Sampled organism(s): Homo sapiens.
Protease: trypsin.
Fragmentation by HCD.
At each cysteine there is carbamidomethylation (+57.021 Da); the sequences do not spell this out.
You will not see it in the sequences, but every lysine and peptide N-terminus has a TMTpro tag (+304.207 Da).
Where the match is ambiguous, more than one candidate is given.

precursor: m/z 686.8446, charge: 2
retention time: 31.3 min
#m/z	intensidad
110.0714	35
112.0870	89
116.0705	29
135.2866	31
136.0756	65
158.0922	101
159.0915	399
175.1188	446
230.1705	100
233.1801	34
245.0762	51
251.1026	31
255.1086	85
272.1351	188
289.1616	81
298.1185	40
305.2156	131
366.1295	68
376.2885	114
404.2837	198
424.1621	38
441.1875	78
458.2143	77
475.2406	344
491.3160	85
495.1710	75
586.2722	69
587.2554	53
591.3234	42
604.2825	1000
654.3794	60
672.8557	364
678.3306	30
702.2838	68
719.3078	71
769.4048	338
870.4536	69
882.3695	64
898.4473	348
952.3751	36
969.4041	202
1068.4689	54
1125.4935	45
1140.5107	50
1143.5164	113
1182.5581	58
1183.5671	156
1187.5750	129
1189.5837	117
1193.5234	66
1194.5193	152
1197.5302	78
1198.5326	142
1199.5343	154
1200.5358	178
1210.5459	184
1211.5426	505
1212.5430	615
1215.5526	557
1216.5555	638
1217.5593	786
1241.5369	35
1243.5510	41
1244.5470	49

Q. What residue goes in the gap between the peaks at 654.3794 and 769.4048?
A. A gap of 115.0254 fits aspartate (D), residue mass 115.0269.

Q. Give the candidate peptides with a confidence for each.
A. VSYDEWNR, confident, 99%

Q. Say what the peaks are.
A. imm R-NH3 (112.0870), imm Y (136.0756), y1-NH3 (158.0922), imm W (159.0915), y1 (175.1188), internal DE (245.0762), internal SY (251.1026), y2-NH3 (272.1351), y2 (289.1616), whole tag (305.2156), internal SYD (366.1295), a1 (376.2885), b1 (404.2837), y3-NH3 (458.2143), y3 (475.2406), b2 (491.3160), internal SYDE (495.1710), y4-H2O (586.2722), y4-NH3 (587.2554), y4 (604.2825), b3 (654.3794), precursor-NH3^2 (678.3306), y5-NH3 (702.2838), y5 (719.3078), b4 (769.4048), a5 (870.4536), y6 (882.3695), b5 (898.4473), y7-NH3 (952.3751), y7 (969.4041)